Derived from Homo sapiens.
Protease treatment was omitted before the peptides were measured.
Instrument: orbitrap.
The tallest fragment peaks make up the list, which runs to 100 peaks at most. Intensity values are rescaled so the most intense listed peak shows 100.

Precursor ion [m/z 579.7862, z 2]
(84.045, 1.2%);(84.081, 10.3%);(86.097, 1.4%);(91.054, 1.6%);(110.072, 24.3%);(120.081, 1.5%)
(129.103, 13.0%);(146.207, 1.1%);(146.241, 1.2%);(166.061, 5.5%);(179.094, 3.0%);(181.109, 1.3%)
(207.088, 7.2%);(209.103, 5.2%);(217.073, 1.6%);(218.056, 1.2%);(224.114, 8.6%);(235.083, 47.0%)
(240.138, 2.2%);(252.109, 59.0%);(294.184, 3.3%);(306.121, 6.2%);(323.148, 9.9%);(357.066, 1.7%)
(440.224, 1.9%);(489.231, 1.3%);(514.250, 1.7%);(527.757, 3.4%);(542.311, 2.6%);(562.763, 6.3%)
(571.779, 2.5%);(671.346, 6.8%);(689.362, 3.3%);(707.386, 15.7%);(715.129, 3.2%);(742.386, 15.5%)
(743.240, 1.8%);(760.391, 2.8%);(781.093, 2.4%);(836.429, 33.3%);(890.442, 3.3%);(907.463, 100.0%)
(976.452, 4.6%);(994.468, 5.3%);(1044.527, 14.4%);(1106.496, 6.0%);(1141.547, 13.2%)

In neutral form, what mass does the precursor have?
1157.558 Da, i.e. (m/z − 1.00728) × 2.

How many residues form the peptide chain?
It has 9 residues.

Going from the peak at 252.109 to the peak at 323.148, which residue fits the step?
Between the peaks lies a gap of 71.039, matching alanine (A), for which the residue mass is 71.037.

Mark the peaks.
y2+ (294.184), y5+ (707.386), y6+ (836.429), y7+ (907.463), y8+ (1044.527), b2+ (252.109), b3+ (323.148), y7-NH3+ (890.442), y8-NH3++ (514.250), b2-NH3+ (235.083), b3-NH3+ (306.121), b8-NH3+ (976.452), a2+ (224.114), internal HA-CO (181.109), internal HA (209.103), E-H2O immonium (84.045), K-NH3 immonium (84.081), H immonium (110.072), F immonium (120.081)

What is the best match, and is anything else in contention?
NHAEERQKF (high)

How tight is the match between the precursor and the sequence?
Error +0.1 ppm vs. calculated m/z 579.7862.